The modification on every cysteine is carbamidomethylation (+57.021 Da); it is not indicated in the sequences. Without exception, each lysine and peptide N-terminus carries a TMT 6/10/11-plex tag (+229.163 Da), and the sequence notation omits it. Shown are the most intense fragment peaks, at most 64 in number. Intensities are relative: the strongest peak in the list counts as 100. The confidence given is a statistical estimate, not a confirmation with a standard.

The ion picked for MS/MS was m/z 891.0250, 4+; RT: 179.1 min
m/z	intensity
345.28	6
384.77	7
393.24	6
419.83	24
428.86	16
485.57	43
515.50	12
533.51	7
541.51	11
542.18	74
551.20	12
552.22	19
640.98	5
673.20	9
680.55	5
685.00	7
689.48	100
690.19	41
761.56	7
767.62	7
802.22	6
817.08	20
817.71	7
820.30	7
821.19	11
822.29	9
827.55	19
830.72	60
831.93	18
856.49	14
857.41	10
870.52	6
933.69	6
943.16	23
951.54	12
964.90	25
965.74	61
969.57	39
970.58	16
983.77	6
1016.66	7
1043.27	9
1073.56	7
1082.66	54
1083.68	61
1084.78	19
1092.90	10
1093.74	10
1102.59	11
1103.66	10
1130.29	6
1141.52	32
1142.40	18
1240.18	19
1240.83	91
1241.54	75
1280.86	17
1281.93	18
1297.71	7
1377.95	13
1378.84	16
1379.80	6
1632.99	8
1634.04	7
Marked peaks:
345.28 → y(3) +GLR
515.50 → y(5) +GL
870.52 → y(8) +QNI
983.77 → y(9) +L
830.72 → y(16)^2+
964.90 → y(19)^2+ +PTA
1043.27 → y(21)^2+ +GV
1240.18 → y(25)^2+
393.24 → b(6)^2+
856.49 → b(7) +A
428.86 → b(7)^2+
969.57 → b(8) +L
485.57 → b(8)^2+
1082.66 → b(9) +L
1632.99 → b(15)
817.08 → b(15)^2+
689.48 → y(13)^2+ or b(12)^2+
951.54 → b(18)^2+ or b(8)-H2O
1083.68 → b(21)-H2O^2+ or y(22)-H2O^2+
1092.90 → y(22)^2+ or b(21)^2+
1141.52 → y(23)^2+ or b(22)^2+
1280.86 → y(12) or b(11)
1377.95 → b(12) or y(13)
857.41 → b(7) iso1
970.58 → b(8) iso1
1634.04 → b(15) iso1
ID: GLGLNTALLPTPVGVPTAPGQPPSLLQNIGLGLR
ID confidence: highly likely
Alternatives: -
Monoisotopic mass: 3560.0657 Da | Backbone bonds with an ion: 11 of 33 | Organism: Paratrimastix pyriformis | Neutral mass: 3560.071 Da

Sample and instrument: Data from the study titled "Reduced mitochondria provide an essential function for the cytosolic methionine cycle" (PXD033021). In terms of species, the sample is from Paratrimastix pyriformis. The sample: material: cells; tmt channels: differential centrifugation subcellular fractions (LOPIT). Cleaved with trypsin. Run on Orbitrap Fusion, fragmented with CID. Low-resolution MS/MS; allow 0.5 m/z on fragment masses.